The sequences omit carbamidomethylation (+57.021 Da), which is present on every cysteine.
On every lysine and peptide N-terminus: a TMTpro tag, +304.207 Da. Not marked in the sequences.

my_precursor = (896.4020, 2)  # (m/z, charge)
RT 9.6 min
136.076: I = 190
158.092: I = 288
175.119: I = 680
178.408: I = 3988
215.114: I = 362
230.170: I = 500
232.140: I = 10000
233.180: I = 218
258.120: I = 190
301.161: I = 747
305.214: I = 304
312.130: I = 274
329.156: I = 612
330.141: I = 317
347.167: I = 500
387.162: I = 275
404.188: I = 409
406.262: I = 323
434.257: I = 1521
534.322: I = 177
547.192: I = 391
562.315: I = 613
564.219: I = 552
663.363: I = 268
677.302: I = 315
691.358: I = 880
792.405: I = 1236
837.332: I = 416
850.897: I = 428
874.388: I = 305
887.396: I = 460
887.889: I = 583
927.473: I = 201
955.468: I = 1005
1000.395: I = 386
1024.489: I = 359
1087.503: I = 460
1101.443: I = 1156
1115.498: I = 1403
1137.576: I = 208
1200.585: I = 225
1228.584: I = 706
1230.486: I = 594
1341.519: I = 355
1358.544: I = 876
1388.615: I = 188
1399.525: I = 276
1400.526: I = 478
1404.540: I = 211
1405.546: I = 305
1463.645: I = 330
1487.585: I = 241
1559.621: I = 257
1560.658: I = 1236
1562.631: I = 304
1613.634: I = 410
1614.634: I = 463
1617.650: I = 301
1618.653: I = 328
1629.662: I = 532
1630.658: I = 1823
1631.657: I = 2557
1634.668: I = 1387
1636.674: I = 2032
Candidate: EQETYCICGN[+0.9840]GR
Match confidence: 99%
Chemical formula: C66[13C]7H115N19[15N]2O27S2
Monoisotopic mass: 1790.7888 Da
Precursor mass error: +0.3 ppm
Bonds covered: 11 of 11
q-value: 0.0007
Taxon: Bos taurus
Residues the ladder does not order: none
Marked peaks: {"136.08": "Imm-Y", "158.09": "y1-NH3", "175.12": "y1", "215.11": "y2-NH3", "232.14": "y2", "305.21": "cleaved tag", "329.16": "y3-H2O", "330.14": "y3-NH3", "347.17": "y3", "387.16": "y4-NH3", "404.19": "y4", "406.26": "a1", "434.26": "b1", "534.32": "a2", "547.19": "y5-NH3", "562.32": "b2", "564.22": "y5", "663.36": "a3", "677.30": "y6", "691.36": "b3", "792.41": "b4", "837.33": "y7", "887.40": "p-H2O²⁺", "887.89": "p-NH3²⁺", "927.47": "a5", "955.47": "b5", "1000.40": "y8", "1087.50": "a6", "1101.44": "y9", "1115.50": "b6", "1200.59": "a7", "1228.58": "b7", "1230.49": "y10", "1341.52": "y11-NH3", "1358.54": "y11", "1388.62": "b8", "1560.66": "b10"}

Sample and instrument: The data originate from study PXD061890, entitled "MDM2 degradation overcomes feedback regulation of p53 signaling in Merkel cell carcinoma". Organism(s): Homo sapiens. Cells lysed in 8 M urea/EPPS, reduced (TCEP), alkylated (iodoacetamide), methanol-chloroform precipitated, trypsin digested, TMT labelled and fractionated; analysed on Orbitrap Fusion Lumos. Peptides were generated by digestion with trypsin. Spectra were recorded on Orbitrap Fusion Lumos using HCD fragmentation.